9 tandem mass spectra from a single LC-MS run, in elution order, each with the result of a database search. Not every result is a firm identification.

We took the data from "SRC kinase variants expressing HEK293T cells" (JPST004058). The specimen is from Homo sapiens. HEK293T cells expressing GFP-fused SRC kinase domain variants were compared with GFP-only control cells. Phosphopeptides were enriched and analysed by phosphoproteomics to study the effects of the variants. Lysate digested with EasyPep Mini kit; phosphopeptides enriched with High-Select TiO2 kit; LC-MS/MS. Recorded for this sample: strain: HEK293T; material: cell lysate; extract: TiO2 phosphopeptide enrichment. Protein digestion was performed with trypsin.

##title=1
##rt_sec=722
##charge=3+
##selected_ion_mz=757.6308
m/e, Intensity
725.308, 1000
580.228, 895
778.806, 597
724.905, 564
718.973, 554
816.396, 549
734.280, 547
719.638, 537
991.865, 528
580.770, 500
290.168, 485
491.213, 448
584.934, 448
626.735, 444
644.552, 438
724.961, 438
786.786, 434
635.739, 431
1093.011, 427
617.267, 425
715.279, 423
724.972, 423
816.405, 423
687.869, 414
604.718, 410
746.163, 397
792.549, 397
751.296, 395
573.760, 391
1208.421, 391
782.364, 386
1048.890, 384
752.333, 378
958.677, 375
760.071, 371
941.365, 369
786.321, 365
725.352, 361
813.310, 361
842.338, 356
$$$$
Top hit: HLDGEEDGSSDQSQASGT[Phospho]TGGR [low] or HLDGEEDGSSDQSQASGTT[Phospho]GGR [very low] or HLDGEEDGSSDQSQAS[Phospho]GTTGGR [very low]
Peak assignments (top candidate): 573.760 = y12-H3PO4^2, 617.267 = y13-H3PO4^2, 626.735 = b12-H2O^2, 635.739 = b12^2, 715.279 = y7, 724.972 = precursor-H3PO4^3, 725.308 = precursor-H3PO4^3+i, 734.280 = b14-H2O^2, 778.806 = b15^2, 786.321 = y8, 786.786 = y16-H2O^2, 813.310 = b16-H2O^2, 816.396 = y9-H3PO4, 991.865 = b19^2, 1048.890 = b21^2

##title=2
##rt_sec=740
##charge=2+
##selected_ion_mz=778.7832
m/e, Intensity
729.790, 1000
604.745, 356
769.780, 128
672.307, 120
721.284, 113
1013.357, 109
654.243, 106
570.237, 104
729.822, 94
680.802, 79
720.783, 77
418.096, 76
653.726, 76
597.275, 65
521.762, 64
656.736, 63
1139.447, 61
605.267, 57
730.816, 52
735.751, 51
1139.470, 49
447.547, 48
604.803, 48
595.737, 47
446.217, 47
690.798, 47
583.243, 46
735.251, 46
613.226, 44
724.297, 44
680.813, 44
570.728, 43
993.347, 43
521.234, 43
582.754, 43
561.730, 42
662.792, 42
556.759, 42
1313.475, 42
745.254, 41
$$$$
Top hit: SYS[Phospho]PDGKES[Phospho]PSDK [fairly high]
Peak assignments: 418.096 = b3, 446.217 = y4, 521.234 = y10-H3PO4^2, 561.730 = y10-NH3^2, 570.237 = y10^2, 604.745 = y11-H3PO4^2, 613.226 = y5, 653.726 = y11^2, 656.736 = b12-H3PO4^2, 729.790 = precursor-H3PO4^2, 735.251 = y12^2, 735.751 = y12^2+i, 769.780 = precursor-H2O^2, 1013.357 = b9-H3PO4, 1139.470 = y10

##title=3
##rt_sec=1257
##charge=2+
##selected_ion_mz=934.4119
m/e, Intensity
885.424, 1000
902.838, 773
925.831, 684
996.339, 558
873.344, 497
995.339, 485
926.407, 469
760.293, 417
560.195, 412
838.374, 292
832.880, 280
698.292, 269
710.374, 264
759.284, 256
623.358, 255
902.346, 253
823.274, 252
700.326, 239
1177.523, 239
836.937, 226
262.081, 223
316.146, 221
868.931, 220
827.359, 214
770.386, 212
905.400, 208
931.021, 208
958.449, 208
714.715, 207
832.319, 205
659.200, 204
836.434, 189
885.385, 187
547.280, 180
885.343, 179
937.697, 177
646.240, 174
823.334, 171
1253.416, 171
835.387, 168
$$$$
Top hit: AGAPLGRS[Phospho]PAPDSAS[Phospho]PTR [very low] or AGAPLGRS[Phospho]PAPDS[Phospho]ASPTR [very low] or AGAPLGRS[Phospho]PAPDSASPT[Phospho]R [very low]
Peak assignments (top candidate): 623.358 = b7, 698.292 = y6, 885.424 = precursor-H3PO4^2, 958.449 = b10

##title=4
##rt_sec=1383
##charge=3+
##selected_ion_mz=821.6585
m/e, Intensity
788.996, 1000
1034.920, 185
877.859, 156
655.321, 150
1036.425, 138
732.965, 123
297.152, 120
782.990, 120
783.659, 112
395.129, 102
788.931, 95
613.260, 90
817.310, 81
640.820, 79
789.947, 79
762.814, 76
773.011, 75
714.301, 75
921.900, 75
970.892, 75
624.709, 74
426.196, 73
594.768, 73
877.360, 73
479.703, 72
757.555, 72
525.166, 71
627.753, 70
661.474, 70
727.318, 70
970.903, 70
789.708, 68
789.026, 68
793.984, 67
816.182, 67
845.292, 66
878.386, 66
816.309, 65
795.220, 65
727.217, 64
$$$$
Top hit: S[Phospho]VQEGENPDDGVRGSPPEDY[Phospho]R [low] or S[Phospho]VQEGENPDDGVRGS[Phospho]PPEDYR [very low]
Peak assignments (top candidate): 297.152 = b3-H3PO4, 395.129 = b3, 426.196 = b4-H3PO4, 714.301 = y12^2, 732.965 = y19^3, 762.814 = y13-H2O^2, 788.996 = precursor-H3PO4^3, 877.360 = y15^2, 1034.920 = y18^2

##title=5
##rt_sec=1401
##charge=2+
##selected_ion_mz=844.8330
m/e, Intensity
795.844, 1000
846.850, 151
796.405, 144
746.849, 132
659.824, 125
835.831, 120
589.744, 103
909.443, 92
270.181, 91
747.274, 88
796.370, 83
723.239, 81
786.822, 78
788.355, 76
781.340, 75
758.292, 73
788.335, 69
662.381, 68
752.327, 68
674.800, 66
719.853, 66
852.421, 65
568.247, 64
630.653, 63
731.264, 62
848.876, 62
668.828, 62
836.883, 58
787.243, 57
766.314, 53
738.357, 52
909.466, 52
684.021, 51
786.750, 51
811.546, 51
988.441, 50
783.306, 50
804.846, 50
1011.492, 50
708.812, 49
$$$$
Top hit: SSS[Phospho]LGST[Phospho]PHEELER [very low] or SS[Phospho]SLGST[Phospho]PHEELER [very low] or SSSLGS[Phospho]T[Phospho]PHEELER [very low] or SSS[Phospho]LGS[Phospho]TPHEELER [very low]
Peak assignments (top candidate): 708.812 = y12-H3PO4^2, 752.327 = y13-H3PO4^2, 795.844 = precursor-H3PO4^2, 835.831 = precursor-H2O^2, 909.443 = y7

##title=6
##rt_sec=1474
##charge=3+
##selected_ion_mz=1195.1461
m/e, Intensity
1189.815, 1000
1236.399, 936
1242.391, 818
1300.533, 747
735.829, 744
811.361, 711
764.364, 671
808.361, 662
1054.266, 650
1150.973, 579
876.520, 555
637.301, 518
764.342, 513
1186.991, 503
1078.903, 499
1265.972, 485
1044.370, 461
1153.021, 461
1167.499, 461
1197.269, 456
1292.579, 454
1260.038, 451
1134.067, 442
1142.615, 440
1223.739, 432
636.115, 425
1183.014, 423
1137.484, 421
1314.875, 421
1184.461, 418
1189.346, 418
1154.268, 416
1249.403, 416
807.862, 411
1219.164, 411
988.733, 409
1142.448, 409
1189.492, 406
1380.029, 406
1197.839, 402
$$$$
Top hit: QGGY[Phospho]SQSNYNSPGSGQNYSGPPSSYQSSQGGYGR [very low] or QGGYSQSNY[Phospho]NSPGSGQNYSGPPSSYQSSQGGYGR [very low]
Peak assignments (top candidate): 637.301 = y6, 735.829 = y14^2, 764.342 = y15^2, 807.862 = y16^2, 808.361 = y16^2+i, 811.361 = y8, 1249.403 = b11-NH3, 1260.038 = y25^2

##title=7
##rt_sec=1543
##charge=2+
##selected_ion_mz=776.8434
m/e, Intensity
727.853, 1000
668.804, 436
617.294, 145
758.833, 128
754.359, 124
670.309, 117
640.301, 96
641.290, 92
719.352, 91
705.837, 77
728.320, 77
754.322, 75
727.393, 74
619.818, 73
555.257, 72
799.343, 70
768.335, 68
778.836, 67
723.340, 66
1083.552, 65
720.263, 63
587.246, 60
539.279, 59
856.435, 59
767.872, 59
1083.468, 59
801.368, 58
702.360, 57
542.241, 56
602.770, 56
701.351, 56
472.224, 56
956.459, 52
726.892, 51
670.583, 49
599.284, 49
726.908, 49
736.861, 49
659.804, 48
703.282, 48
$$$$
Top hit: TDGPVFHS[Phospho]NTLER [medium] or TDGPVFHSNT[Phospho]LER [very low]
Peak assignments (top candidate): 542.241 = y8^2, 599.284 = b6-H2O, 617.294 = b6, 619.818 = y11-H3PO4^2, 640.301 = y10^2, 659.804 = y11-H2O^2, 668.804 = y11^2, 727.853 = precursor-H3PO4^2, 754.359 = b7, 768.335 = precursor-NH3^2, 799.343 = y6, 1083.468 = y8

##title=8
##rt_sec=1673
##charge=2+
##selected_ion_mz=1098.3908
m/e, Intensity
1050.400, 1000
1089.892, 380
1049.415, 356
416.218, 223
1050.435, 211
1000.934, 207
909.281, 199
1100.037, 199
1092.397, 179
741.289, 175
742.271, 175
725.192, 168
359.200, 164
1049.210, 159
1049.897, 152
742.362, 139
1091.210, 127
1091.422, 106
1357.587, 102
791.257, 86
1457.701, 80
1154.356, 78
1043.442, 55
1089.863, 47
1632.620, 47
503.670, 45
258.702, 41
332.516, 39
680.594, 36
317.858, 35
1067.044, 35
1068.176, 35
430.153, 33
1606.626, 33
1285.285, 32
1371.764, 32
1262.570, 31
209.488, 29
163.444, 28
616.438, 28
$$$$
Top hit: C[Carbamidomethyl]EERS[Phospho]PS[Phospho]FGEDYYGPSR [fairly high]
Peak assignments: 359.200 = y3, 416.218 = y4, 725.192 = b5-NH3, 741.289 = b6-H3PO4, 742.362 = y6, 1043.442 = y9, 1049.415 = precursor-H3PO4^2, 1089.892 = precursor-NH3^2

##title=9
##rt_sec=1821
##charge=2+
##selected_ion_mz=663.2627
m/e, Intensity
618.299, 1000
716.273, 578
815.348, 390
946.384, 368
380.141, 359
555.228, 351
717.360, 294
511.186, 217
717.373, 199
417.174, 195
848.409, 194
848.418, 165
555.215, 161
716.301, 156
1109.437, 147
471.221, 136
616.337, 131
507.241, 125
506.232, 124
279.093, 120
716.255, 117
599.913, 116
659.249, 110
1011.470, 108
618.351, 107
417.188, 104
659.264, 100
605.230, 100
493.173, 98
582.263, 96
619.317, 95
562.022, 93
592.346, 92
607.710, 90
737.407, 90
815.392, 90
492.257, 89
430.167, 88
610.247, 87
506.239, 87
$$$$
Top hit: TDYMVGS[Phospho]YGPR [high]
Peak assignments: 380.141 = b3, 492.257 = y4, 493.173 = b4-H2O, 506.239 = y9-H3PO4^2, 511.186 = b4, 555.228 = y9^2, 610.247 = b5, 618.299 = y6-H3PO4, 659.249 = y5, 716.273 = y6, 717.373 = y7-H3PO4, 815.348 = y7, 848.409 = y8-H3PO4, 946.384 = y8, 1011.470 = y9-H3PO4, 1109.437 = y9